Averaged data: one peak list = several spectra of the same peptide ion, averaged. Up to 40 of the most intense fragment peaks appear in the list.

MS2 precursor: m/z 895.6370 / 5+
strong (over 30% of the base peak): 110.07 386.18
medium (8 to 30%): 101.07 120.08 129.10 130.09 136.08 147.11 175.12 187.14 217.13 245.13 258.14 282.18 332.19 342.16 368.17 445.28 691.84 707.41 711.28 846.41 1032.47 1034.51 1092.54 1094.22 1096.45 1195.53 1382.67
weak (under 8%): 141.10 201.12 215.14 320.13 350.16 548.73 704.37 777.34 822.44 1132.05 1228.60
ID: FTHPFM(ox)GFDVPAILGDHVTLDAGTGAVHTAPGHGPDDYVIGQK [highly likely]
Calculated monoisotopic mass: 4473.1488 Da
Bonds covered: 14 of 42
From protein: Isoleucine--tRNA ligase (ileS, P00956)
Protein positions: 306-348
Order not shown by the fragments: F1-H3, P4-M6, G7-D9, P11-L20, D21-V27, H28-A30, P31-G32, H33-G34, P35-D36, Y38-V39, G41-Q42
Assigned peaks:
- 101.07: imm Q
- 110.07: imm H
- 120.08: imm F
- 129.10: y1-H2O
- 130.09: y1-NH3
- 136.08: imm Y
- 147.11: y1
- 187.14: internal-TL-CO
- 201.12: internal-VT
- 215.14: internal-TL
- 217.13: internal-PF-CO
- 245.13: internal-PF
- 258.14: y2-NH3
- 282.18: internal-PAI
- 320.13: internal-GFD
- 332.19: y3
- 368.17: b3-H2O
- 386.18: b3
- 445.28: y4
- 548.73: b9++
- 691.84: y13++
- 707.41: y6
- 711.28: internal-PFM(ox)GFD
- 777.34: b6
- 822.44: y7
- 846.41: y16++
- 1032.47: b9-CH4SO
- 1034.51: y9
- 1096.45: b9
- 1132.05: y23++
- 1195.53: b10
- 1228.60: y11
- 1382.67: y13

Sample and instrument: Biological source: Escherichia coli. Precursors were fragmented using HCD.